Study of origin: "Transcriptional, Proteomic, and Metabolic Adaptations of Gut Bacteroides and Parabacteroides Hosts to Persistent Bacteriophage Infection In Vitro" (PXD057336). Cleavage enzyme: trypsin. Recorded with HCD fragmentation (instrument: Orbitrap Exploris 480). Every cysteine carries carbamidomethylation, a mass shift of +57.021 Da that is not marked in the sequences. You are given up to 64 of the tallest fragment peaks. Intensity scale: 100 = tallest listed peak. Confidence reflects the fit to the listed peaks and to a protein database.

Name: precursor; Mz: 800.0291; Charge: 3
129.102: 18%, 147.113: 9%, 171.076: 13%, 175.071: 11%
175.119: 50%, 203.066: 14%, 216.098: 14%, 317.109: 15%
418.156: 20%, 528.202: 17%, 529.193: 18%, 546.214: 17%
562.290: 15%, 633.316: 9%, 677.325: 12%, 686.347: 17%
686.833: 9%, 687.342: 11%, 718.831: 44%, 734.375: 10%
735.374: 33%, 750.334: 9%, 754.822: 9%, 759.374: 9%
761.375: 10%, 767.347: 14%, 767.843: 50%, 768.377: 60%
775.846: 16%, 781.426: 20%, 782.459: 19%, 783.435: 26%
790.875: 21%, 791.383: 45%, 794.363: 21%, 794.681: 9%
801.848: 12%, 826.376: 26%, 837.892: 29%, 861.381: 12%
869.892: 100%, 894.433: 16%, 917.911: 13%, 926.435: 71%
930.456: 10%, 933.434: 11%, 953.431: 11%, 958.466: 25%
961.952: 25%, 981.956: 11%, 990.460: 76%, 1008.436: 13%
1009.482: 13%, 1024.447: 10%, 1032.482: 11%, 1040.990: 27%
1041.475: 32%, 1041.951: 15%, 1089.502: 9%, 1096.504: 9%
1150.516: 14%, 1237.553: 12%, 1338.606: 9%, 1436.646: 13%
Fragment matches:
175.119  y1 +R
1096.504  y8
1436.646  y11 +PEN
718.831  y11^2
1041.475  y18^2
203.066  b2 +DS
317.109  b3 +N
418.156  b4 +T
546.214  b6 +GA
686.833  y11-CH4SO^2
861.381  y14-H2O^2
917.911  y15-H2O^2
953.431  y16-H2O^2
981.956  y17-H2O^2
1009.482  y18-CH4SO^2
1032.482  y18-H2O^2
1089.502  y19-H2O^2
528.202  b6-H2O
529.193  b6-NH3
175.071  a2
Suggested sequence: DSNTGAISTDPENHNLM[+15.9949]CHLR (confidence 90%)
Precursor error: +9.0 ppm | Explained intensity: 26% | Bond coverage: 7 of 20 | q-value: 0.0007 | Residues the ladder does not order: D1-S2, G5-A6, I7-D10, P11-N13, H14-L20